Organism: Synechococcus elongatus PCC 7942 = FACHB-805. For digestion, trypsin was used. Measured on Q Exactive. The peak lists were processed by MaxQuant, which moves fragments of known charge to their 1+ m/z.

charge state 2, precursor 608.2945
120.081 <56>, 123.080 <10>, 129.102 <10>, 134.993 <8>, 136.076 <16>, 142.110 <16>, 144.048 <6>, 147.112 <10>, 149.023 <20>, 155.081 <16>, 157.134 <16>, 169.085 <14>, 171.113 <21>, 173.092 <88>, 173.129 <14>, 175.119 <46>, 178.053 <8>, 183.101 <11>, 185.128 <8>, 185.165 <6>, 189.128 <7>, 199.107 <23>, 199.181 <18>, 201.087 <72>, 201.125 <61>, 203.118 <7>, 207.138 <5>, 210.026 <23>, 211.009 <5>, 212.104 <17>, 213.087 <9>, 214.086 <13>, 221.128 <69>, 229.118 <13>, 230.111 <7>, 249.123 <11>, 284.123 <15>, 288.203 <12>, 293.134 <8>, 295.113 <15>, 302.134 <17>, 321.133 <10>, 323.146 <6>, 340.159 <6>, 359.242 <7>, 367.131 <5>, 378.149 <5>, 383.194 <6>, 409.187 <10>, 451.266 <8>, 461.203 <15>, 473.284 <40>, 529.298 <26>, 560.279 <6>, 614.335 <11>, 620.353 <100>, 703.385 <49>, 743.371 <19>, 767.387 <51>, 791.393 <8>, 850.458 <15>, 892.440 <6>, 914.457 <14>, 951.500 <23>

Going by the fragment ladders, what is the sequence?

With m/z 608.2945 and charge 2+, the precursor has a neutral mass of 1214.574 Da.

Starting from water plus a proton (19.018), the y series reads from the C-terminus:
y1 175.119: +156.101 = R
y2 288.203: +113.084 = L/I
y3 359.242: +71.039 = A
y4 473.284: +114.042 = N
y5 620.353: +147.069 = F
y6 767.387: +147.034 = M(+15.99)
y7 914.457: +147.070 = F
End of the y ladder to MH+: 301.12 = possibly D + W

b ladder, read from the N-terminal end, beginning with a proton (1.007):
b2 201.087: +200.080 = possibly A + E
b3 302.134: +101.047 = T

These steps get as far as [200.080]TFM[Oxidation]FNALR, leaving the gaps open. Each L may be isoleucine.

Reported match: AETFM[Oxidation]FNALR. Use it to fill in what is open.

200.080 = AE (calculated 200.080)
Its calculated mass is 1214.575 Da, and the precursor gives 1214.574.

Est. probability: 99%
Explained peaks: y1 +R = 175.119 | y2 +L = 288.203 | y3 +A = 359.242 | y4 +N = 473.284 | y5 +F = 620.353 | y6 +M[Oxidation] = 767.387 | y7 +F = 914.457 | b2 +AE = 201.087 | b3 +T = 302.134 | y6-64 = 703.385 | y7-64 = 850.458 | y8-64 = 951.500 | b3-18 = 284.123 | a2 = 173.092 | internal-AL-28 = 157.134 | internal-AL = 185.128 | internal-TF-28 = 221.128 | internal-TF = 249.123 | internal-FM[Oxidation] = 295.113 | immonium F = 120.081